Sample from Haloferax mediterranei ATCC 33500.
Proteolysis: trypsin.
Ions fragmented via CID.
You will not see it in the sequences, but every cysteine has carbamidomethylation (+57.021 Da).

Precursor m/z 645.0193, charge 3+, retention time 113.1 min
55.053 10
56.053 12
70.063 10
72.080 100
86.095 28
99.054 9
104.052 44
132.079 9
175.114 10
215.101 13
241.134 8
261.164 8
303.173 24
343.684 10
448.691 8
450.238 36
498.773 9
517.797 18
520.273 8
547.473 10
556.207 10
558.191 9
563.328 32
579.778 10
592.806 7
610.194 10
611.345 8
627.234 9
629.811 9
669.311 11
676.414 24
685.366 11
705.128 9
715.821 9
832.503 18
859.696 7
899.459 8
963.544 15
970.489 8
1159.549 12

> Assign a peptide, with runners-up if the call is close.
GRVDSAVVDAMGVLLFGAR
Match confidence: 0.99
Close rivals: nothing close

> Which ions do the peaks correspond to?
[(72.080, "imm V"), (86.095, "imm L/I"), (99.054, "b(2)-NH3++"), (104.052, "imm M"), (215.101, "internal-VD"), (303.173, "y(3)"), (450.238, "y(4)"), (517.797, "y(10)++"), (563.328, "y(5)"), (579.778, "b(12)++"), (676.414, "y(6)"), (685.366, "b(7)"), (832.503, "y(8)"), (899.459, "b(9)"), (963.544, "y(9)"), (970.489, "b(10)")]

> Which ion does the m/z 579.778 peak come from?
At m/z 579.778 the ion is b(12)++, which denotes the first 12 residues (GRVDSAVVDAMG), charge 2+.

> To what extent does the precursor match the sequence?
Calculated m/z 645.0156 implies an error of +5.7 ppm.